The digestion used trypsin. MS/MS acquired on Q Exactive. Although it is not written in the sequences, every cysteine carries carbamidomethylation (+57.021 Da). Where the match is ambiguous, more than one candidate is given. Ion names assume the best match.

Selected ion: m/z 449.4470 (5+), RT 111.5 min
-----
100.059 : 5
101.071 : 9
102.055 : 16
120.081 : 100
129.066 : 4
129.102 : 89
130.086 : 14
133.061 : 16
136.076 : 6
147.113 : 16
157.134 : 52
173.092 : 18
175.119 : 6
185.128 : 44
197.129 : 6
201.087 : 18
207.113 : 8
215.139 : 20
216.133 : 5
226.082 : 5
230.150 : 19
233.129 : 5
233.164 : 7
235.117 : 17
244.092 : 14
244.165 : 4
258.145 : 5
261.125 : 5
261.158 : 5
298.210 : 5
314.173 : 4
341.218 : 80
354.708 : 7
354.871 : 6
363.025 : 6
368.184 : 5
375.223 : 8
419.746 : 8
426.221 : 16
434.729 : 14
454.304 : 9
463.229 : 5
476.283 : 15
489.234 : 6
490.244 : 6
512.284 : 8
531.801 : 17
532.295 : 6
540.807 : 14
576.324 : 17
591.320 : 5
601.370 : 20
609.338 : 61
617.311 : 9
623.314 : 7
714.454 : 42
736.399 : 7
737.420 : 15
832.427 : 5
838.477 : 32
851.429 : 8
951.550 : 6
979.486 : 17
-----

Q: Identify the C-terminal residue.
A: Lysine (K).

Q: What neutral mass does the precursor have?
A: 2242.199 Da = 5 × (m/z − 1.00728).

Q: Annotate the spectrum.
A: 101.071: Imm-Q, 102.055: Imm-E, 120.081: Imm-F, 129.102: y1-H2O, 130.086: y1-NH3, 136.076: Imm-Y, 147.113: y1, 157.134: internal-IA-CO, 173.092: internal-AE-CO, 185.128: internal-IA, 197.129: internal-IT-H2O, 201.087: internal-AE, 207.113: a2, 215.139: internal-IT, 216.133: internal-SK, 230.150: internal-TK, 233.129: internal-PY-CO, 235.117: internal-PH, 244.092: internal-DQ, 258.145: y2-H2O, 261.125: internal-PY, 314.173: internal-IAE, 375.223: y3, 419.746: y7++, 426.221: b7++, 463.229: internal-PHVE, 476.283: y8++, 489.234: internal-PYID, 490.244: b8++, 512.284: y4, 531.801: y9-H2O++, 532.295: y9-NH3++, 540.807: y9++, 576.324: y10++, 591.320: y5-H2O, 609.338: y5, 623.314: b5, 736.399: b6, 737.420: y6, 838.477: y7, 851.429: b7, 951.550: y8, 979.486: b8

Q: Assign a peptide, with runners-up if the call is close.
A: FSKPYIDQIAEITKPHVEK 99%

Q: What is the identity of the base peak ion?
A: m/z: 120.081 | Ion: Imm-F | Description: the immonium ion of phenylalanine

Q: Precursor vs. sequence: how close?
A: Calculation gives m/z 449.4472, hence an error of -0.5 ppm.

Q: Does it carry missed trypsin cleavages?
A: Zero missed sites.